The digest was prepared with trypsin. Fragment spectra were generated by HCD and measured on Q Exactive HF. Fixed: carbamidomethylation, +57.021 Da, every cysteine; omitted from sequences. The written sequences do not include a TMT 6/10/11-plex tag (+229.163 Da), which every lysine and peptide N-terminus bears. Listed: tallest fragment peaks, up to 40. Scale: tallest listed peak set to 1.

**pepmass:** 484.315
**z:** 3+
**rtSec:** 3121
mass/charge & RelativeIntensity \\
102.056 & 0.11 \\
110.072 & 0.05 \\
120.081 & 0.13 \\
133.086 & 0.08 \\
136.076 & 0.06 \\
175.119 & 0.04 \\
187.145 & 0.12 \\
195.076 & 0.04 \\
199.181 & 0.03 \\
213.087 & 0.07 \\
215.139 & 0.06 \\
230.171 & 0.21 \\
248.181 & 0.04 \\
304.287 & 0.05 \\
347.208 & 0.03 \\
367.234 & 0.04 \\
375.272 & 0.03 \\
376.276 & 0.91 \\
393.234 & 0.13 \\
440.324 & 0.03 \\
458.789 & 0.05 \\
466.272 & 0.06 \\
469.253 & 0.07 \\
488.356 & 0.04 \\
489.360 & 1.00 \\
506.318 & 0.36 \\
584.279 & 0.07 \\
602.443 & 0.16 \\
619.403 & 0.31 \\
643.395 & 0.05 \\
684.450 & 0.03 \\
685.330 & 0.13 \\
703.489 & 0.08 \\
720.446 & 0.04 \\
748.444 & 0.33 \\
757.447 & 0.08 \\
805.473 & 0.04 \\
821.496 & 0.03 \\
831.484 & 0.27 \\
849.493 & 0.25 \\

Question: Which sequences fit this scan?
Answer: YILETLLK [0.99]

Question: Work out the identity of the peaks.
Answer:
102.056,imm(E)
136.076,imm(Y)
187.145,TL-CO internal
215.139,TL internal
230.171,cleaved tag
376.276,y1
393.234,b1
489.360,y2
506.318,b2
602.443,y3
619.403,b3
703.489,y4
720.446,a4
748.444,b4
821.496,a5
831.484,b5-H2O
849.493,b5

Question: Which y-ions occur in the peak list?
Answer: y1, y2, y3 and y4.

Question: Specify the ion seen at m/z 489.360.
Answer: The signal at m/z 489.360 is annotated y2: the last 2 residues (LK), charge 1+.

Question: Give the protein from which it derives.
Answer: Aspartate--tRNA ligase, mitochondrial (Dars2, Q3KRD0), residues 550 to 557.

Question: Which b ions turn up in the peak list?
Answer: b1, b2, b3, b4 and b5.